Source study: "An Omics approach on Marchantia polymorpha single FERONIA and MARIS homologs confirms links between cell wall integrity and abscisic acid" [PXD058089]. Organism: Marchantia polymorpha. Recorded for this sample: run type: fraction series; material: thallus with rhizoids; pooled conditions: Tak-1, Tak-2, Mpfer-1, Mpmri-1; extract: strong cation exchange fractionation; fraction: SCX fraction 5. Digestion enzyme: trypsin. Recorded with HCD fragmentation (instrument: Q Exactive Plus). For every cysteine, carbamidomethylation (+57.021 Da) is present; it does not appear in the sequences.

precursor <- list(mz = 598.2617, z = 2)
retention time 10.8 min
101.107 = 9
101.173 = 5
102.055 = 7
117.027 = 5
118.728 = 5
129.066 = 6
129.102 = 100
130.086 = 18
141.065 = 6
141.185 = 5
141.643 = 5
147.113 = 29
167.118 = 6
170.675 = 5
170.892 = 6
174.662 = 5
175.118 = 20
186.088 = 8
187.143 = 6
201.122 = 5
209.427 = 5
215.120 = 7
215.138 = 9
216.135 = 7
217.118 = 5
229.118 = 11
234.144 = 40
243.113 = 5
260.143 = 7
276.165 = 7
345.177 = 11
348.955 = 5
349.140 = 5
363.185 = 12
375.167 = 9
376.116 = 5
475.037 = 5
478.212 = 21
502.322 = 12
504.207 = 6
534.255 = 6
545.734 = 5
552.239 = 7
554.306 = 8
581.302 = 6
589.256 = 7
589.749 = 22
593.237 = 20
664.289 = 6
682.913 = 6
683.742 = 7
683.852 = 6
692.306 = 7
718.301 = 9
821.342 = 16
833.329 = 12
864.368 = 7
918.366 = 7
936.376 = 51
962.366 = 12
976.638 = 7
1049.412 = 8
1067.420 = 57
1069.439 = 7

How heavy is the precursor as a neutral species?
1194.509 Da, which is the difference m/z − 1.00728 multiplied by 2.

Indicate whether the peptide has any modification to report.
Yes, this peptide carries deamidation on N3.

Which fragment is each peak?
101.107 = a1+ | 102.055 = E immonium | 129.102 = y1-H2O+ | 130.086 = y1-NH3+ | 147.113 = y1+ | 201.122 = internal-EV-CO | 216.135 = y2-H2O+ | 217.118 = y2-NH3+ | 229.118 = internal-EV | 234.144 = y2+ | 243.113 = b2-NH3+ | 260.143 = b2+ | 345.177 = y3-H2O+ | 363.185 = y3+ | 375.167 = b3+ | 376.116 = internal-MN(deam)E | 478.212 = y4+ | 504.207 = b4+ | 589.256 = prec-H2O++ | 589.749 = prec-NH3++ | 593.237 = y5+ | 692.306 = y6+ | 718.301 = b6+ | 821.342 = y7+ | 833.329 = b7+ | 918.366 = y8-H2O+ | 936.376 = y8+ | 962.366 = b8+ | 1049.412 = b9+ | 1067.420 = y9+

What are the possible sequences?
KMN(deam)EVDDESK
Posterior probability: 0.99